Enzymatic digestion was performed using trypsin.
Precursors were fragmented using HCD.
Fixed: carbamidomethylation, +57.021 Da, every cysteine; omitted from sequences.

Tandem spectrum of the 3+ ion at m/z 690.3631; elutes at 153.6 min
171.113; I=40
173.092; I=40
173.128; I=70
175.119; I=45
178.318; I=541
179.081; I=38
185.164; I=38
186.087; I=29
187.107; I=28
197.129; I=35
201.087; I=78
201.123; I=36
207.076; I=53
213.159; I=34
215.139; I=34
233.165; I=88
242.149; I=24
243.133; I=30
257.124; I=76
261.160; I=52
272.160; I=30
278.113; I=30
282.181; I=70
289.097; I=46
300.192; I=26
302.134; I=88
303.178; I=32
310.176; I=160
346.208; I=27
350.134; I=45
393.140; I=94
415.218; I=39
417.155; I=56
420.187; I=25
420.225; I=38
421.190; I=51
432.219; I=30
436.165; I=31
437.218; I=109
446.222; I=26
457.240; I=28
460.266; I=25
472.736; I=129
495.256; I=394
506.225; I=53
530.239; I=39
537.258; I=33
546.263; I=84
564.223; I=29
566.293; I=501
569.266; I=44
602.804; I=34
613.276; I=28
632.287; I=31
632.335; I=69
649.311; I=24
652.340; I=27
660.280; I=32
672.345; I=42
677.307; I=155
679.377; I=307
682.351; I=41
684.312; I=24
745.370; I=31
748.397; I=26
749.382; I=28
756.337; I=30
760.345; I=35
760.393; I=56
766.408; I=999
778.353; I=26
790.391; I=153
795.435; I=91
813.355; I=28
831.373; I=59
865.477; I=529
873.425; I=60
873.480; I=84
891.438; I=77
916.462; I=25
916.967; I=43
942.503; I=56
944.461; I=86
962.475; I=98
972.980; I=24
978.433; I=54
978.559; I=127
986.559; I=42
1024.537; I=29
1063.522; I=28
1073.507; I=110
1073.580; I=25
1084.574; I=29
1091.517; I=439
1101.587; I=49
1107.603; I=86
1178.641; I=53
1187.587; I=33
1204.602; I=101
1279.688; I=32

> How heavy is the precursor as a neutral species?
Neutral mass: 2068.067 Da; formula: (m/z − 1.00728) × 3.

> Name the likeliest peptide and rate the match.
IFCQQLTAELVSIAGQYK (0.99)

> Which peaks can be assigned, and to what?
[(766.41, "y7"), (865.48, "y8"), (566.29, "y5"), (1091.52, "b9"), (495.26, "y4"), (679.38, "y6"), (310.18, "y2"), (677.31, "b5"), (790.39, "b6"), (978.56, "y9"), (1073.51, "b9-18"), (1204.60, "b10"), (962.48, "b8"), (302.13, "internal TAE"), (233.17, "a2"), (944.46, "b8-18"), (1107.60, "y10"), (201.09, "internal AE"), (891.44, "b7"), (257.12, "internal QQ"), (282.18, "internal LVS-18"), (173.13, "internal SI-28"), (873.43, "b7-18"), (417.16, "internal CQQ"), (1178.64, "y11"), (261.16, "b2"), (421.19, "b3"), (289.10, "internal CQ"), (173.09, "internal TA"), (415.22, "internal LTAE"), (530.24, "internal CQQL"), (185.16, "internal LV-28"), (420.23, "y3-18"), (201.12, "internal SI"), (197.13, "internal LT-18"), (213.16, "internal LV"), (215.14, "internal LT"), (1279.69, "y12"), (660.28, "b5-17"), (436.17, "internal FCQ"), (243.13, "internal EL"), (272.16, "internal SIA"), (186.09, "internal GQ"), (564.22, "internal FCQQ"), (749.38, "y7-17"), (187.11, "internal VS"), (1063.52, "a9"), (748.40, "y7-18"), (300.19, "internal LVS"), (420.19, "internal AGQY"), (242.15, "internal QL"), (649.31, "a5")]

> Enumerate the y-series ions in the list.
y2, y4, y5, y6, y7, y8, y9, y10, y11 and y12.

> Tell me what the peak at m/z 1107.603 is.
m/z: 1107.603 | Ion: y10 | Description: the last 10 residues (ELVSIAGQYK), charge 1+

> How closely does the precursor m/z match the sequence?
Calculated m/z: 690.3627; error: +0.6 ppm.